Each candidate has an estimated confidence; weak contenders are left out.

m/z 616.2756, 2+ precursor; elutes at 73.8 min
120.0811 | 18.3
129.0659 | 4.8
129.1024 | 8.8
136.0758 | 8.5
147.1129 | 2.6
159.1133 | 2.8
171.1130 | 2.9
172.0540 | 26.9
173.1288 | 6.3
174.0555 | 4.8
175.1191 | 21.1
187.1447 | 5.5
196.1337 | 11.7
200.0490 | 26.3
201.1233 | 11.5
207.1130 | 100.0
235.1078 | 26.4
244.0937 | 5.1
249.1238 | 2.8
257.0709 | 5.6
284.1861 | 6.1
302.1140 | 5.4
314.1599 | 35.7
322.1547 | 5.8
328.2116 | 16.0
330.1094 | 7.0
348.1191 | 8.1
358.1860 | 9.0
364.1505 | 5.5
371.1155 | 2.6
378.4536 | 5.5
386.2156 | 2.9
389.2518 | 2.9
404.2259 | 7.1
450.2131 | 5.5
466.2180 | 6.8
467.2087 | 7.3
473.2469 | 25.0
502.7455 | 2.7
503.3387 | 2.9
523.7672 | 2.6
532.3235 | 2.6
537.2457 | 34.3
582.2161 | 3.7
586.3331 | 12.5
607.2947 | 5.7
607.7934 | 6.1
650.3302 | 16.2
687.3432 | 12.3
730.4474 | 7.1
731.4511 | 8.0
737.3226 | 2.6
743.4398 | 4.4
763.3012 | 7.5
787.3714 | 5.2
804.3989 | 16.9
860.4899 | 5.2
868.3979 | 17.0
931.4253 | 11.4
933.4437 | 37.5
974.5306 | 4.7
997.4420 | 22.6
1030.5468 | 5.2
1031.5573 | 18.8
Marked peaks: a2 (207.1130), y7-64 (933.4437), y4 (537.2457), b2 (235.1078), y4-64 (473.2469), y7 (997.4420), y1 (175.1191), imm F (120.0811), y6 (868.3979), y6-64 (804.3989), y5 (650.3302), y5-64 (586.3331), y2 (322.1547), b3 (364.1505), y3 (450.2131), b4 (582.2161), y3-64 (386.2156)
Possible sequences:
#1 SFEW(+31.99)LSQM(+15.99)R, probability 0.90
Calculated mass: 1230.5339 Da
Share of listed intensity explained: 50%
Bond coverage: 7 of 8
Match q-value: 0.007
Species: Homo sapiens
Neutral mass: 1230.537 Da

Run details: Origin (species): Homo sapiens. Sample conditions: strain: NCI-H1975; material: cell lysate immunoprecipitate; extract: anti-V5 immunoprecipitation, in-gel digest. enzyme=trypsin. Fragmentation was done with HCD.